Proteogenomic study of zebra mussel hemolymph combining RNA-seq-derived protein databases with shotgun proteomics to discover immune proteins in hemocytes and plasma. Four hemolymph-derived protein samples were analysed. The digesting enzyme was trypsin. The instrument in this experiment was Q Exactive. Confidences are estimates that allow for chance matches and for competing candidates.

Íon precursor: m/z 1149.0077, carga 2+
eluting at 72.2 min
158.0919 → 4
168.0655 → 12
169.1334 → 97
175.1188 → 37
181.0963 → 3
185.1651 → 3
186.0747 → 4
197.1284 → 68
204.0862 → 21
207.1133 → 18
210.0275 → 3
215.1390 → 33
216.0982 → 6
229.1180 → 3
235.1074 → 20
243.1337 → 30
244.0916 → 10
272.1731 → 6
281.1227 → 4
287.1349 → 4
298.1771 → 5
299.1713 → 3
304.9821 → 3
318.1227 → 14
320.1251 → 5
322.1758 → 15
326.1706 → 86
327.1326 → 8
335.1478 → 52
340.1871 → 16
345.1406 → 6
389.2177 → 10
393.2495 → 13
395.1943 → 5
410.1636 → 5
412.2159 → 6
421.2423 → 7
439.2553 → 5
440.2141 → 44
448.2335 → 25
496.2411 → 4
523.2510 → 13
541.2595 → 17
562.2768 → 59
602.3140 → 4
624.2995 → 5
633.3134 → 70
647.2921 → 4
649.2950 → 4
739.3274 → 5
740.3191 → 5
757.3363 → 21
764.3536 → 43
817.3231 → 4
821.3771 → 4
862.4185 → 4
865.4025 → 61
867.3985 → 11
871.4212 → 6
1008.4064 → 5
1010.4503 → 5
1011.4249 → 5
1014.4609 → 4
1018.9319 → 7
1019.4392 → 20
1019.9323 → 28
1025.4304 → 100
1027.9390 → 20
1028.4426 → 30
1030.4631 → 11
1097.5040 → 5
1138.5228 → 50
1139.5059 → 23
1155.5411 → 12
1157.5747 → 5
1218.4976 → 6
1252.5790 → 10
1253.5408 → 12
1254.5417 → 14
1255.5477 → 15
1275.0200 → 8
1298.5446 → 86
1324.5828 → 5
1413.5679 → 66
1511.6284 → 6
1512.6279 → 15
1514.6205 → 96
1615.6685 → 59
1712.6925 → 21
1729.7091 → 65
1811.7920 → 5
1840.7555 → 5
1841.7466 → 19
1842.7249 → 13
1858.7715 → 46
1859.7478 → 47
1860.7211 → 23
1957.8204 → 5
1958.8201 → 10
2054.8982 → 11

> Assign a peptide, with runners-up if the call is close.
{"ELPVENTTDC[+57.0215]LC[+57.0215]TMANIC[+57.0215]R": "99%"}

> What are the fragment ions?
158.0919 -> y1-NH3; 169.1334 -> internal PV-CO; 175.1188 -> y1; 197.1284 -> internal PV; 215.1390 -> a2; 216.0982 -> internal NT; 229.1180 -> internal VE; 243.1337 -> b2; 244.0916 -> internal EN; 299.1713 -> internal ANI; 318.1227 -> y2-NH3; 322.1758 -> b3-H2O; 326.1706 -> internal PVE; 327.1326 -> internal ENT-H2O; 335.1478 -> y2; 340.1871 -> b3; 345.1406 -> internal ENT; 421.2423 -> b4-H2O; 439.2553 -> b4; 440.2141 -> internal PVEN; 448.2335 -> y3; 541.2595 -> internal PVENT; 562.2768 -> y4; 633.3134 -> y5; 764.3536 -> y6; 865.4025 -> y7; 1008.4064 -> y8-NH3; 1018.9319 -> y17-H2O^2+; 1025.4304 -> y8; 1027.9390 -> y17^2+; 1028.4426 -> y17^2+ isotope; 1138.5228 -> y9; 1255.5477 -> b11-NH3; 1298.5446 -> y10; 1413.5679 -> y11; 1514.6205 -> y12; 1615.6685 -> y13; 1712.6925 -> y14-NH3; 1729.7091 -> y14; 1840.7555 -> y15-H2O; 1957.8204 -> y16; 1958.8201 -> y16 isotope

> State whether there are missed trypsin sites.
No, none.

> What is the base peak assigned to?
The ion observed at m/z 1025.4304 is y8. It represents the last 8 residues (CTMANICR), charge 1+.

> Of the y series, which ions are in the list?
y1, y2, y3, y4, y5, y6, y7, y8, y9, y10, y11, y12, y13, y14, y16 and y17.